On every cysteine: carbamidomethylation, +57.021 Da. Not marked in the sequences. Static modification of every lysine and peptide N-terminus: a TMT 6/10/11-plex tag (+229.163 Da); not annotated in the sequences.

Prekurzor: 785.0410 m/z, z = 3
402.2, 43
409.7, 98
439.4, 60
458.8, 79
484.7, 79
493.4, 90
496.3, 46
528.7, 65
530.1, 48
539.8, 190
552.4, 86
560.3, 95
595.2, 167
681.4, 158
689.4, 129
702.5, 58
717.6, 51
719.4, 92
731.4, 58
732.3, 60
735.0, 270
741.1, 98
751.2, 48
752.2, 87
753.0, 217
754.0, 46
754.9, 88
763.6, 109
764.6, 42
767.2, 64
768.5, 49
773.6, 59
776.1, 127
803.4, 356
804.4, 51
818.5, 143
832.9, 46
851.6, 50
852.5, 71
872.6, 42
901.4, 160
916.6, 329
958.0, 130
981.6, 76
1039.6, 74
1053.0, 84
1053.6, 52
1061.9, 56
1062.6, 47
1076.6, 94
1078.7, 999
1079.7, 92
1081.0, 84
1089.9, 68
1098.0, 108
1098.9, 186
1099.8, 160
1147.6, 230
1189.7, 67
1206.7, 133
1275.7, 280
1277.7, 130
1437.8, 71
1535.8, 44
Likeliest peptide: GGSEENLCAQPYHEIYTR (prob. 99%)
Modifications: only the fixed ones
Calculated monoisotopic mass: 2352.1007 Da
Mass error: +0.2 ppm
Backbone bonds with an ion: 13 of 17
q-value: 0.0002
Marked peaks:
| m/z | ion |
|---|---|
| 1078.7 | y8 |
| 803.4 | b6 |
| 916.6 | b7 |
| 1275.7 | b10 |
| 1147.6 | b9 |
| 539.8 | y8^2 |
| 901.4 | b14^2 |
| 681.4 | y5 |
| 818.5 | y6 |
| 1206.7 | y9 |
| 1277.7 | y10 |
| 958.0 | b15^2 |
| 689.4 | b5 |
| 776.1 | y12^2 |
| 409.7 | y6^2 |
| 560.3 | b4 |
| 1076.6 | b8 |
| 1079.7 | y8+i |
| 719.4 | y11^2 |
| 552.4 | y4 |
| 1081.0 | b17-18^2 |
| 981.6 | y7 |
| 1039.6 | b16^2 |
| 1437.8 | y11 |
| 1189.7 | y9-17 |
| 439.4 | y3 |
| 804.4 | b6+i |
| 768.5 | b12^2 |
| 832.9 | y13^2 |
| 1535.8 | b12 |

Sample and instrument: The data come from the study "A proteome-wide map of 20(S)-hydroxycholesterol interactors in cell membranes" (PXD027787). The specimen is from Mus musculus. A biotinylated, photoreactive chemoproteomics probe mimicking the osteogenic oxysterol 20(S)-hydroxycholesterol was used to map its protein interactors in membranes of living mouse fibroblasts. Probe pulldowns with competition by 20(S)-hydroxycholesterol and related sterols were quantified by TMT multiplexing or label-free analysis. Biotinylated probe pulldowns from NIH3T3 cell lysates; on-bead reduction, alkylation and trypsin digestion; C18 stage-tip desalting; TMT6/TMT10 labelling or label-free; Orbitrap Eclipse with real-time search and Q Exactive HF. Digestion protease: trypsin. The method of fragmentation was CID. The fragment scans are low resolution (about ±0.5 m/z).